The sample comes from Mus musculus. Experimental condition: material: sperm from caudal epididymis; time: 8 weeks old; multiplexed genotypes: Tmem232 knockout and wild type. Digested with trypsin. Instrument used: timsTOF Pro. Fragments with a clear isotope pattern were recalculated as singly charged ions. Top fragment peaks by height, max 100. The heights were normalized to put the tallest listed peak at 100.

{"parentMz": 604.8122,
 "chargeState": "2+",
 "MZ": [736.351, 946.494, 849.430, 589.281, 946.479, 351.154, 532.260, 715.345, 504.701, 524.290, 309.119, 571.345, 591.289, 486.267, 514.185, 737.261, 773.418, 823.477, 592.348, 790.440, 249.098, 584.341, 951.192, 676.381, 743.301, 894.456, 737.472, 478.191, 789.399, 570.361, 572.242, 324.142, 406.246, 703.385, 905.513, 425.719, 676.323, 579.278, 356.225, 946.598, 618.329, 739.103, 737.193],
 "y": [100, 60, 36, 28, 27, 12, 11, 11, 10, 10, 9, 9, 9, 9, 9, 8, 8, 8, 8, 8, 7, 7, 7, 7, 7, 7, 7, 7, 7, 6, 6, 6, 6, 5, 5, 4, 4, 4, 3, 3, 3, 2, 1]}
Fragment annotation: 532.260 y4, 589.281 y5 +G, 736.351 y6 +F, 849.430 y7 +L, 946.494 y8 +P
Match: VYPLFGHYGR, 0.99
Elemental formula: C59H81N15O13
Calculated mass: 1207.6138 Da
Matched intensity: 46%
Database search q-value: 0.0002
Protein match: CUB and zona pellucida-like domain-containing protein 1 (Cuzd1, P70412)
Position in protein: 470-479
Species: Mus musculus
Precursor neutral mass: 1207.610 Da